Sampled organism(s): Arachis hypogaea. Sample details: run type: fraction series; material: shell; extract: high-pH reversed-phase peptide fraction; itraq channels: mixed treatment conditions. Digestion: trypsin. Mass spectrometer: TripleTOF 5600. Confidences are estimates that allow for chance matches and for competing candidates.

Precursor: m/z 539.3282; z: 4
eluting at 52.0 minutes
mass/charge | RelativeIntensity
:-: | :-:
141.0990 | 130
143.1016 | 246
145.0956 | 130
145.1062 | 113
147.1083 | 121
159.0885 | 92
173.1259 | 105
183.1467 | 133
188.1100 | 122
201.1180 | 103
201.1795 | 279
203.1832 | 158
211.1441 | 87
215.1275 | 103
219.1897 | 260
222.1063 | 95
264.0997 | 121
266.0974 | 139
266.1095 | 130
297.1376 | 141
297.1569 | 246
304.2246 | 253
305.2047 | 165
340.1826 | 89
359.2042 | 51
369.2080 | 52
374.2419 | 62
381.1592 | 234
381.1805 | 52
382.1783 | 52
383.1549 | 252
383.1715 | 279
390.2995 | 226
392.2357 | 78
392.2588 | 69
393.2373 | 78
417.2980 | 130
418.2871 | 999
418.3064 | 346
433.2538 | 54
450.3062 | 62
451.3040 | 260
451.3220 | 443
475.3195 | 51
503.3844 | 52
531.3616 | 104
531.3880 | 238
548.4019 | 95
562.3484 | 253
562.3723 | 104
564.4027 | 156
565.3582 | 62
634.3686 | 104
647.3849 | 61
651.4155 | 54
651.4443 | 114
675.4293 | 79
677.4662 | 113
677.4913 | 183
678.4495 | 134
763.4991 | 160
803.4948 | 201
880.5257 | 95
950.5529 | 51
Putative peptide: (itraq8)-LIFSDPAQTLISLK(itraq8), 0.90
Modifications: an iTRAQ 8-plex tag on the N-terminus and an iTRAQ 8-plex tag on K14 | Elemental formula: C86[13C]14H168N22[15N]2O27 | Calculated mass: 2153.2921 Da | Precursor error: -3.9 ppm | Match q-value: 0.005 | Order not shown by the fragments: S4-D5, P6-I11
Peaks accounted for:
451.32: y1
564.40: y2
651.44: y3
418.31: b1
531.39: b2
678.45: b3
880.53: b5
390.30: a1
503.38: a2